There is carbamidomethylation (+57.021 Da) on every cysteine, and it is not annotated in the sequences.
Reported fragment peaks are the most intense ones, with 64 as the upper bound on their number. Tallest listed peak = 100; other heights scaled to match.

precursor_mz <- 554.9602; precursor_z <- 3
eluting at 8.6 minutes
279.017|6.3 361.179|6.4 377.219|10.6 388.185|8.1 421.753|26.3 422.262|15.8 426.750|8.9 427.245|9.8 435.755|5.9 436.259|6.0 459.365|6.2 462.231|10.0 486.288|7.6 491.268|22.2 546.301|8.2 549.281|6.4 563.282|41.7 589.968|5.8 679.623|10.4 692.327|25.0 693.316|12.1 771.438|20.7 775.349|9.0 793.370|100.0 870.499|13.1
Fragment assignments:
mz,ion
361.179,y3 +EGR
462.231,y4 +T
563.282,y5 +T
692.327,y6 +E
793.370,y7 +T
771.438,b7
870.499,b8 +V
435.755,b8^2+
486.288,b9^2+ +T
775.349,y7-18
388.185,y7-18^2+
377.219,b7-18^2+
426.750,b8-18^2+
427.245,b8-17^2+
549.281,precursor-17^3+
436.259,b8^2+ isotope
Putative peptide: KKLEGNTVTETTEGR
How sure: 90%
Elemental formula: C68H119N21O27
Precursor mass error: +0.2 ppm
Share of listed intensity explained: 72%
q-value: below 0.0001
Protein match: Uncharacterized protein (MXAN_2112, Q1DAI4)
Protein positions: 685-699
Precursor neutral mass: 1661.859 Da

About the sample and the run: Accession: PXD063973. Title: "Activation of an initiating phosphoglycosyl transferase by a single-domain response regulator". This sample is of Myxococcus xanthus DK 1622 origin. The sample: strain: DK1622 background; material: cells. Enzyme used for proteolysis: trypsin. Fragment spectra were generated by HCD and measured on Orbitrap Exploris 480.